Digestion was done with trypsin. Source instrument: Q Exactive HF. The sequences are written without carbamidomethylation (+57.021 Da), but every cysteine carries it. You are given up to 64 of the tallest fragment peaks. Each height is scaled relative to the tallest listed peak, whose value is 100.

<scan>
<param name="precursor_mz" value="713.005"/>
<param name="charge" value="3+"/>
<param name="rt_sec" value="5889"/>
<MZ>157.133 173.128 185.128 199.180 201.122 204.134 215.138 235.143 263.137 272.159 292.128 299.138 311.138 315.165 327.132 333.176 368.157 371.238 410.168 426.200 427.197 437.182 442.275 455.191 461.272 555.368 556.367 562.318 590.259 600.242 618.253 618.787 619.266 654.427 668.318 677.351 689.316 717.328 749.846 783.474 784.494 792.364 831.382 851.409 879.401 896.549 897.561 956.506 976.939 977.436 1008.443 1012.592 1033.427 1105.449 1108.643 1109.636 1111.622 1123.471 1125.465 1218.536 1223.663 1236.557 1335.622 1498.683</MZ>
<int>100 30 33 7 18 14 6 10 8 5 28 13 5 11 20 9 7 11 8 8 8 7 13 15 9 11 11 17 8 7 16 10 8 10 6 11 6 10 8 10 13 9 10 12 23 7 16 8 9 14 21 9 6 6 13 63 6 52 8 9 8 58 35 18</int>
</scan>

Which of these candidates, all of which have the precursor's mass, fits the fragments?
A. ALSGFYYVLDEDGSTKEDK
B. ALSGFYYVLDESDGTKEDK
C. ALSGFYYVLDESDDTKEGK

Answer: C (ALSGFYYVLDESDDTKEGK). Match counts for b and y ions: 13 for A, 15 for B and 19 for C.

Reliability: secure, 99%
Identified fragments: 204.13: y2 +GK, 333.18: y3 +E, 461.27: y4 +K, 562.32: y5 +T, 677.35: y6 +D, 792.36: y7 +D, 879.40: y8 +S, 1008.44: y9 +E, 1123.47: y10 +D, 1236.56: y11 +L, 618.79: y11(2+), 1335.62: y12 +V, 668.32: y12(2+), 1498.68: y13 +Y, 749.85: y13(2+), 831.38: y14(2+) +Y, 976.94: y17(2+) +SGF, 185.13: b2 +AL, 272.16: b3 +S, 315.17: y3-H2O, 1105.45: y10-H2O, 1218.54: y11-H2O, 157.13: a2, 173.13: int LS-CO, 201.12: int LS, 235.14: int YV-CO, 263.14: int YV, 292.13: int SGF, 299.14: int YY-CO, 311.14: int FY, 327.13: int YY, 368.16: int GFY, 426.20: int YYV, 455.19: int SGFY, 977.44: y17(2+) 13C